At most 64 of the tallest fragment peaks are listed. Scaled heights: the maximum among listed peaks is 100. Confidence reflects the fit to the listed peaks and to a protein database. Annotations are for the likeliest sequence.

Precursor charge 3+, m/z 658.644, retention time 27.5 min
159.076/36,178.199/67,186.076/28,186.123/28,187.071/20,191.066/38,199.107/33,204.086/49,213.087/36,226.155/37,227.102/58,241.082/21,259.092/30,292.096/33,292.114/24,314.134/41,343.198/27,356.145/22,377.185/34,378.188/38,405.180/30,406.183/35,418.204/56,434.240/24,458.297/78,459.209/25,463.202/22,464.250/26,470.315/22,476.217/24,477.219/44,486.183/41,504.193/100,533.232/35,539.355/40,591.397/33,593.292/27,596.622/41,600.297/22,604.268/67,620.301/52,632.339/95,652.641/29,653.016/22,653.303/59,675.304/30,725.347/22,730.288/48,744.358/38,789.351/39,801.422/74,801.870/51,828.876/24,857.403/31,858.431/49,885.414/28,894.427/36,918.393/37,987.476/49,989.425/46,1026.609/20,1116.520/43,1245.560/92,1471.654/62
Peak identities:
a2 159.08
b2 187.07
y4 418.20
y5 533.23
b11 2+ 593.29
y17 3+ 596.62
b6 600.30
y6 604.27
y18 3+ 620.30
precursor-H2O 3+ 652.64
y7 675.30
y14 2+ 744.36
y8 789.35
y15 2+ 801.87
b8 857.40
y17-H2O 2+ 885.41
y17 2+ 894.43
y9 918.39
y10 989.43
Match: DAGKDLQEKAENAADGARD, 0.99
Modifications: none
Elemental formula: C78H128N26O34
Cleavages seen: 13 of 18
Stretches of unproven order: G3-K4, Q7-E8, G16-D19
Probably co-isolated: TPPPAPAPEEEEPEPDTGD (3+), giving y2 191.07, b2 199.11, y3 292.11, b5 464.25, y5 504.19, b7 632.34, y7 730.29, b9 858.43, b10 987.48, b11 1116.52, b12 1245.56, b14 1471.65

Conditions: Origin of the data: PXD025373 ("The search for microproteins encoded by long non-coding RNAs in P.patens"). The sample under study is from Physcomitrium patens. Experimental condition: material: gametophore; extract: endogenous peptides. The samples were not digested with a protease. Mass spectrometer Q Exactive HF, fragmentation HCD.